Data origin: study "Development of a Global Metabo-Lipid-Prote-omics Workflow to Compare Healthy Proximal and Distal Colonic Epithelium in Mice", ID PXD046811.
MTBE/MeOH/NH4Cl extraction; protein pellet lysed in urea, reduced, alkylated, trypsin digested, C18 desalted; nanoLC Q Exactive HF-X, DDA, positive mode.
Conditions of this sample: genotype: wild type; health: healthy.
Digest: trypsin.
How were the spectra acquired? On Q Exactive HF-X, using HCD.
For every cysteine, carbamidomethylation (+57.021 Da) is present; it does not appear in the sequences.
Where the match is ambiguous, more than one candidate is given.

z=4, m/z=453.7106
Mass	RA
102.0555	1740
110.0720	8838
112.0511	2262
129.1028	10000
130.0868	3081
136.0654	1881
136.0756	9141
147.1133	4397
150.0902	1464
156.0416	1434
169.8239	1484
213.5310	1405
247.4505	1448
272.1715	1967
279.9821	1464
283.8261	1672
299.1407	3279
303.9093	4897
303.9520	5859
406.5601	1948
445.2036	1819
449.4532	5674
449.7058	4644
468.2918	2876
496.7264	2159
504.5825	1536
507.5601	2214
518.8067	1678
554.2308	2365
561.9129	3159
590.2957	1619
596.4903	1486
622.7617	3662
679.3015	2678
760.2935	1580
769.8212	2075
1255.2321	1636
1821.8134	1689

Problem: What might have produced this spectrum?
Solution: KYYLHDDREGEGSDK [0.99]

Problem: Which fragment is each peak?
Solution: 147.11 -> y1 | 554.23 -> y10++ | 622.76 -> y11++ | 679.30 -> y12++ | 507.56 -> y13+++ | 561.91 -> y14+++ | 129.10 -> y1-H2O | 130.09 -> y1-NH3 | 449.45 -> parent-NH3++++ | 102.06 -> imm E | 110.07 -> imm H | 136.08 -> imm Y | 449.71 -> parent-NH3++++ M+1